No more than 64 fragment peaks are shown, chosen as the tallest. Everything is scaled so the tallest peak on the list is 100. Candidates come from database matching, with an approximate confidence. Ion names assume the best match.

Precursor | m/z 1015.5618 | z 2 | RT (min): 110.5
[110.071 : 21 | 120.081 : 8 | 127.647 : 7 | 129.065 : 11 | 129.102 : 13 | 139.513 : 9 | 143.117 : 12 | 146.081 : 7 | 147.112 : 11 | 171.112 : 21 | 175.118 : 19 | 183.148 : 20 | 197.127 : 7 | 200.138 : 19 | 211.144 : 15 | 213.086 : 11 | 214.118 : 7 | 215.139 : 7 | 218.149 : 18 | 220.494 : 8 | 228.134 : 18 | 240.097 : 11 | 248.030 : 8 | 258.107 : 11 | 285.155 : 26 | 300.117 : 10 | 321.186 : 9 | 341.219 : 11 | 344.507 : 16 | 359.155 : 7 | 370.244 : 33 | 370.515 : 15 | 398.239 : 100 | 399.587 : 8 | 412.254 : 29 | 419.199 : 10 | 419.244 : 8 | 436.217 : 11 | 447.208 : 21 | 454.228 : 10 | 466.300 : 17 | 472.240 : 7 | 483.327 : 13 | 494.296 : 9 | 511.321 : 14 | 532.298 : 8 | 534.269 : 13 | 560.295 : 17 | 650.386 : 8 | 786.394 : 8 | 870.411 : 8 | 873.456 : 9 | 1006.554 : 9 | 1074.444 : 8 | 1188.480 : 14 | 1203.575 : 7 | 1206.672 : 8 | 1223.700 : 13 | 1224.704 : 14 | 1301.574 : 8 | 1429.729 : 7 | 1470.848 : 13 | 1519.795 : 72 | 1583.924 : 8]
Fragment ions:
| m/z | ion |
|---|---|
| 147.112 | y1 |
| 218.149 | y2 |
| 1470.848 | y13 |
| 1583.924 | y14 |
| 447.208 | b4 |
| 560.295 | b5 |
| 873.456 | b8 |
| 129.102 | y1-H2O |
| 200.138 | y2-H2O |
| 532.298 | a5 |
| 1006.554 | precursor-H2O^2+ |
| 110.071 | imm. H |
Top candidate: ATHHIAEIIELTEQLIAK (90%)
PTMs: none; Molecular formula: C91H152N24O28; Backbone bonds with an ion: 5 of 17; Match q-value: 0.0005; Source protein: Cysteine--tRNA ligase (cysS, Q8XCT9); Protein positions: 114-131; Observed mass: 2029.109 Da

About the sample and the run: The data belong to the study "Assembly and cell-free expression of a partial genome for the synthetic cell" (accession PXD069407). A multicistronic plasmid carrying several genes relevant to a synthetic cell, forming a partial minimal genome, was expressed in the recombinant PURE cell-free system. Experimental condition: material: cell-free expression reaction (PURE system); time: 16 h at 37 °C; extract: tryptic digest. The digest was prepared with trypsin. The data come from Q Exactive.